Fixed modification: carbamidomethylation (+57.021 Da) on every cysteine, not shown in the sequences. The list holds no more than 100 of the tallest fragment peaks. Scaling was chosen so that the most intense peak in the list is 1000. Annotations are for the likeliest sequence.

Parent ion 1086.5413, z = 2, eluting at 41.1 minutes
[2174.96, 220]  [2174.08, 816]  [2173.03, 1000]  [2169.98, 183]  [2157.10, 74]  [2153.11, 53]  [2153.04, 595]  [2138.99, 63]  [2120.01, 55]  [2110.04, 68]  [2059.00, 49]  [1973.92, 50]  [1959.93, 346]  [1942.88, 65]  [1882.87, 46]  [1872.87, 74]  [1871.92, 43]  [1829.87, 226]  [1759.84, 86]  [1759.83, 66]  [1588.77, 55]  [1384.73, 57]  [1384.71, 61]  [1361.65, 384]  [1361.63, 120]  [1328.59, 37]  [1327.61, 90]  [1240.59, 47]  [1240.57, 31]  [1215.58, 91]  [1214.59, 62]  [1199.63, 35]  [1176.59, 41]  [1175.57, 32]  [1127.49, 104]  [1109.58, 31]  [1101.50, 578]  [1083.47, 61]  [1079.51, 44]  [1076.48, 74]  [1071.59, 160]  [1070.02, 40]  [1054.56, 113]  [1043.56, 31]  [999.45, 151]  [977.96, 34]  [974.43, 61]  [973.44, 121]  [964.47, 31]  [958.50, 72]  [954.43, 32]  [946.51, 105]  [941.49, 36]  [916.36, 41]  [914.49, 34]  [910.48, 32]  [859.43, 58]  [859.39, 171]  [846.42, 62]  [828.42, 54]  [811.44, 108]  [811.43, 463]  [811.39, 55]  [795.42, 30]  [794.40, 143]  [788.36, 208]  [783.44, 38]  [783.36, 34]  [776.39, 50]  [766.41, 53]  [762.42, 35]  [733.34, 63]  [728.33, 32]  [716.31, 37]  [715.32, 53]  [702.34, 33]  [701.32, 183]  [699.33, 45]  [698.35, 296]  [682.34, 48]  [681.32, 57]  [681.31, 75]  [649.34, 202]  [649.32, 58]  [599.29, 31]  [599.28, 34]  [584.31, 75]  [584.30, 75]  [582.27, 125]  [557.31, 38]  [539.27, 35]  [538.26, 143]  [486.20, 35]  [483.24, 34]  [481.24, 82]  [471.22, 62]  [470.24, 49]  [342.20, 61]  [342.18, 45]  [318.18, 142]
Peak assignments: 318.18 (y(3)) | 481.24 (y(4)) | 538.26 (y(5)) | 701.32 (y(6)) | 788.36 (y(7)) | 859.39 (y(8)) | 973.44 (y(9)) | 1101.50 (y(10)) | 1214.59 (y(11)) | 1361.65 (y(12)) | 681.32 (y(12)^2) | 1588.77 (y(14)) | 1759.84 (y(16)) | 1959.93 (y(18)) | 2059.00 (y(19)) | 342.20 (b(3)) | 584.30 (b(6)) | 698.35 (b(7)) | 811.43 (b(8)) | 958.50 (b(9)) | 1071.59 (b(10)) | 1199.63 (b(11)) | 1384.73 (b(13)) | 1083.47 (y(10)-18) | 599.28 (y(11)-17^2) | 1942.88 (y(18)-17) | 794.40 (b(8)-17) | 941.49 (b(9)-17) | 1054.56 (b(10)-17) | 783.44 (a(8)) | 1215.58 (y(11) isotope)
Suggested sequence: IVEAGNNIFIQNASYGYGNK (0.99)
Modifications: none
Molecular formula: C97H146N26O31
Error: +1.5 ppm
Source protein: YncE family protein (D1632_07235, A0A3M7LA37)
Residues whose order the peaks leave open: G5-N6, G18-K20
Probably mixed in: TTVTDNTLSLQGMEVSM(ox)TTK, charge 2, m/z 1087.02; its peaks: 733.34 (b(7)) | 846.42 (b(8)) | 999.45 (y(9)) | 1240.59 (y(11))

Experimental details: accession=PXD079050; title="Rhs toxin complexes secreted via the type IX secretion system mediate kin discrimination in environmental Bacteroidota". Species: Chryseobacterium nematophagum. Experimental condition: material: culture supernatant (secreted proteins); time: overnight culture; extract: TCA precipitation. The digest was prepared with trypsin. These spectra were measured on timsTOF HT.